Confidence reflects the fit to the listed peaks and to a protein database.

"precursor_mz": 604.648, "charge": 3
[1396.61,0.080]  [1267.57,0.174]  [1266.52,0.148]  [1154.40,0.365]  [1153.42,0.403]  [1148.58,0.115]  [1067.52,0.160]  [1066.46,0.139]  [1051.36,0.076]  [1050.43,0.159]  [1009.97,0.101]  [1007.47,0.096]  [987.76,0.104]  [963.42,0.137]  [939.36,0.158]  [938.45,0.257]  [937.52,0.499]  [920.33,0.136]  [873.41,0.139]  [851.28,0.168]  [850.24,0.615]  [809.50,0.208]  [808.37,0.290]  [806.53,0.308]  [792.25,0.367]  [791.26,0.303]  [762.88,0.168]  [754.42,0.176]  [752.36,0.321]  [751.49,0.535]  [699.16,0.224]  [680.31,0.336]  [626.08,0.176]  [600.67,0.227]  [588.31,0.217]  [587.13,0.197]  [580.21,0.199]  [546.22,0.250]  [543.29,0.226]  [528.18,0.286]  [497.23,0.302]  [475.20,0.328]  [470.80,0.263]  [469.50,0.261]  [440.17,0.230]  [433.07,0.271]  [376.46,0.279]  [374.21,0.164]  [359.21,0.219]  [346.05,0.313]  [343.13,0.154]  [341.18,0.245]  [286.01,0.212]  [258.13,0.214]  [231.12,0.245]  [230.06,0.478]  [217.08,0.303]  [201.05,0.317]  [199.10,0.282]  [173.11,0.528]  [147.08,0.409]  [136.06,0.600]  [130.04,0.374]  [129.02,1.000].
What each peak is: y1 = 147.08, y3 = 374.21, y4 = 475.20, y5 = 588.31, y6 = 751.49, y6++ = 376.46, y7 = 808.37, y8 = 937.52, y8++ = 469.50, y9 = 1066.46, y10 = 1153.42, y11 = 1266.52, y13++ = 762.88, y14++ = 806.53, y15++ = 850.24, b2 = 201.05, b5 = 546.22, y1-H2O = 129.02, b5-H2O = 528.18, a2 = 173.11, imm Y = 136.06, y6 13C = 752.36, y8 13C = 938.45, y10 13C = 1154.40
Sequence: LSSEELSEEGYLTKVK (prob. 0.99)
PTMs: none | Formula: C79H130N18O30 | Monoisotopic mass: 1810.9200 Da | Cleavages seen: 13 of 15

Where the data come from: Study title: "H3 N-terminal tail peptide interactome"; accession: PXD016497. Taxonomy: Xenopus laevis. Sample conditions: material: egg extract; extract: biotinylated H3.3 N-terminal tail peptide pull-down, streptavidin beads. Protease: trypsin. Note that the data were acquired on Orbitrap Fusion with HCD fragmentation. Fragment masses are of low resolution, good to about 0.5 m/z.